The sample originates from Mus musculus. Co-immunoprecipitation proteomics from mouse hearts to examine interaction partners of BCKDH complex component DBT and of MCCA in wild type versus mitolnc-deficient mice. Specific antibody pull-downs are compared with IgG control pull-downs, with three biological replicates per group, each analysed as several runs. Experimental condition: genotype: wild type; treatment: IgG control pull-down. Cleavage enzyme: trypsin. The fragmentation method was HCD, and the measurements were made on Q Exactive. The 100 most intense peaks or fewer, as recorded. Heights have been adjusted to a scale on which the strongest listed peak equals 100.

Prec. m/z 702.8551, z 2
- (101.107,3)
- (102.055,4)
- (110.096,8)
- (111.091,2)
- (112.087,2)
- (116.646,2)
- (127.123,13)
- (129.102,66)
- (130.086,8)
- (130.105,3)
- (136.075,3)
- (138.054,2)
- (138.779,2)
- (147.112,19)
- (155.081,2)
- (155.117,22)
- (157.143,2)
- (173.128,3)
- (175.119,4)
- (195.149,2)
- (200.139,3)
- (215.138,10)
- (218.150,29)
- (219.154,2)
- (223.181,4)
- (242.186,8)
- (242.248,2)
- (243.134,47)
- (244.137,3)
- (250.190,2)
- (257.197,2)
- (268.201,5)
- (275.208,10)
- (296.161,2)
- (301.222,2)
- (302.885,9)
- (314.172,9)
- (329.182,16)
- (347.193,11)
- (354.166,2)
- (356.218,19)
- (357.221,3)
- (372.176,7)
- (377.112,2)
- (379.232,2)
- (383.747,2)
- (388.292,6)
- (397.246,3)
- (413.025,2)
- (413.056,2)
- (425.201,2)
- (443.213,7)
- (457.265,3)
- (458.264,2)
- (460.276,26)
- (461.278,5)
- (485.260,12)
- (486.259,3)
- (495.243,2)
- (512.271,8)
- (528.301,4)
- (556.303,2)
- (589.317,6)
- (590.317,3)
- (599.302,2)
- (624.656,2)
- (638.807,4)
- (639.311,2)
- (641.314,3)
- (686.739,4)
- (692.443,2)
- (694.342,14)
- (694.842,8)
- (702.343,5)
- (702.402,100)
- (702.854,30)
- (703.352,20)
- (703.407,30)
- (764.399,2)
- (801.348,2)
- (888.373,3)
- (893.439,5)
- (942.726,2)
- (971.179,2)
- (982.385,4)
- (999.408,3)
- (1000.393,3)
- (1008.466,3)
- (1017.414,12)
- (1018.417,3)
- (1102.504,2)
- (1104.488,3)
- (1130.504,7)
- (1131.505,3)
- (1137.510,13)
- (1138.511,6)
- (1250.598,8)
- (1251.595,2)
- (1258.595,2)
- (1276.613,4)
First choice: unassigned
Neutral mass: 1403.696 Da